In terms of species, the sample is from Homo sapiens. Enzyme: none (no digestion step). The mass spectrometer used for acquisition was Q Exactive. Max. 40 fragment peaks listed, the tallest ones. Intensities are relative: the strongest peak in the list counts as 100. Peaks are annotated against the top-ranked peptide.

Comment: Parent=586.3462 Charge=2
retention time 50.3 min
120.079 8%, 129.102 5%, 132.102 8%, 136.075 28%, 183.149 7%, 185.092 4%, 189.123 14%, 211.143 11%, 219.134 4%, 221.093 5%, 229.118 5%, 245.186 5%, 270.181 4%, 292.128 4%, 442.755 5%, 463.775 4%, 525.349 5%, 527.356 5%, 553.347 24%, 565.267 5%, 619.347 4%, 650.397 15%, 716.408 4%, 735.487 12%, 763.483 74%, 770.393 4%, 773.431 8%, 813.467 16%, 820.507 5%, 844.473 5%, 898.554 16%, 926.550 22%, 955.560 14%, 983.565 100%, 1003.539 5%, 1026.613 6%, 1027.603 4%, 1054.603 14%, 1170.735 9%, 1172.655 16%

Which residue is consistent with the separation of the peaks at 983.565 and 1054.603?
The distance between the peaks is 71.038, which fits the residue mass of alanine (A), 71.037.

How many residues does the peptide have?
The peptide is 11 residues long.

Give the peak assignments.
{"y2 +AV": 189.123, "y6": 619.347, "b2 +SP": 185.092, "b5 +RIV": 553.347, "b6 +P": 650.397, "b7 +L": 763.483, "b8 +Y": 926.550, "b8^2": 463.775, "b9 +G": 983.565, "b10 +A": 1054.603, "a5": 525.349, "a7": 735.487, "a8": 898.554, "a10": 1026.613, "int PL-CO": 183.149, "int PL": 211.143, "int YG": 221.093, "int YGA": 292.128, "Y immonium": 136.075}

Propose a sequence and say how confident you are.
SPRIVPLYGAV - high, 99%